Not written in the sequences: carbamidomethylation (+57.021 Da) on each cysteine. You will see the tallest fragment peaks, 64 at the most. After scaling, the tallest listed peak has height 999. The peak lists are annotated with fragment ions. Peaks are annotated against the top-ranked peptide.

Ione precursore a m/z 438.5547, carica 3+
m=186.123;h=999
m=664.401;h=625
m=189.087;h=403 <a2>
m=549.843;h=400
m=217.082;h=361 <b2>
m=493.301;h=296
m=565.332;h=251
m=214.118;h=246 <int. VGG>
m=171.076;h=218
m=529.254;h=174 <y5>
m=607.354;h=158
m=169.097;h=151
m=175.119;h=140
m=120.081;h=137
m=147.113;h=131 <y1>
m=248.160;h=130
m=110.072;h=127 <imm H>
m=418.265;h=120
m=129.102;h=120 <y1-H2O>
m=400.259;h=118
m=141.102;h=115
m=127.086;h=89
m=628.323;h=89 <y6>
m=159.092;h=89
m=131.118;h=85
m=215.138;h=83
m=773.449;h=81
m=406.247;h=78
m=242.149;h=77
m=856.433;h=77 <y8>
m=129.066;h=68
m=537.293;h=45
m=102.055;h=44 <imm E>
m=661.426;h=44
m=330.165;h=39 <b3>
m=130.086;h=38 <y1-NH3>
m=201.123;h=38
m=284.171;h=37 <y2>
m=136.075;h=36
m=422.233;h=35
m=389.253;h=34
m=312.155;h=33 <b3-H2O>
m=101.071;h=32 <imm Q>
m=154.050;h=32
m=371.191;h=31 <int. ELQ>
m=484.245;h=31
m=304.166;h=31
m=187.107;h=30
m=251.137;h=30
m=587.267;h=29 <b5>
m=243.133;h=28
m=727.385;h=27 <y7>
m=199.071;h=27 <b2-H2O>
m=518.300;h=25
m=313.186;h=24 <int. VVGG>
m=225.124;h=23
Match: SELQEVVGGMHK
Assignment confidence: confident, 99%
PTMs: none
Chemical formula: C55H92N16O19S
Calculated mass: 1312.6445 Da
Precursor mass error: -1.7 ppm
Explained intensity: 30%
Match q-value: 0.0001
Protein: RS24, ribosomal protein 24 40S small ribosomal subunit (RS24, B8C5V1)
Protein positions: 39-50
Measured neutral mass: 1312.642 Da

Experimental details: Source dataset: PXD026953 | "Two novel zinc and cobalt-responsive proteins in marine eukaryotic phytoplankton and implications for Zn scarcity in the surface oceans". Conditions of this sample: organism: Thalassiosira pseudonana; strain: CCMP1335; material: whole cells; treatment: zinc added (no cobalt); time: log phase; medium: EDTA-buffered trace metal seawater medium. Proteolysis was carried out with trypsin. Instrument: Q Exactive.